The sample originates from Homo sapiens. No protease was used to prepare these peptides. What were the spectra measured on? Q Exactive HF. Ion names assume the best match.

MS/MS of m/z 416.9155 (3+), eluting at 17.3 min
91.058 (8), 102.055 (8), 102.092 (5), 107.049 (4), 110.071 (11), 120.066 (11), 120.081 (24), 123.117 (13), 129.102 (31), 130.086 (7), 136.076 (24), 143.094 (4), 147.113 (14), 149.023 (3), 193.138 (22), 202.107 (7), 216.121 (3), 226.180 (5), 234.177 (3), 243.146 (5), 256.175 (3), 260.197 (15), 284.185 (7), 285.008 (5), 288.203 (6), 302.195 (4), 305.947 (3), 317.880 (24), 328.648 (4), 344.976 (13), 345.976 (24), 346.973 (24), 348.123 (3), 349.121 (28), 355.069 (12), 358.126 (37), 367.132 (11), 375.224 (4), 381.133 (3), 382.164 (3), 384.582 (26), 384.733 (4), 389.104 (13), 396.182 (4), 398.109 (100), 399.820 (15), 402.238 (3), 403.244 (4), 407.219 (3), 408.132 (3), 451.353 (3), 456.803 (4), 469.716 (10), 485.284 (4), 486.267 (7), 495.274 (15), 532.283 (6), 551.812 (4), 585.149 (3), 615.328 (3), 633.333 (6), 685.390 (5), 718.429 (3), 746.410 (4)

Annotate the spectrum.
y(1)+ +K 147.113
y(2)+ +L 260.197
y(3)+ +D 375.224
b(2)+ +RV 256.175
b(3)+ +F 403.244
b(4)+ +E 532.283
b(5)+ +T 633.333
b(6)+ +L 746.410
b(8)++ +KD 495.274
b(9)++ +L 551.812
y(1)-H2O+ 129.102
y(1)-NH3+ 130.086
b(2)-NH3++ 120.081
b(5)-H2O+ 615.328
b(8)-H2O++ 486.267
imm(E) 102.055

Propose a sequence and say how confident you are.
RVFETLKDLK
P(correct): 99%
Close rivals: nothing close

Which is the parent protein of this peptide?
Toll-like receptor 5 (TLR5, O60602), residues 306 to 315.

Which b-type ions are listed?
b2, b3, b4, b5, b6, b8 and b9.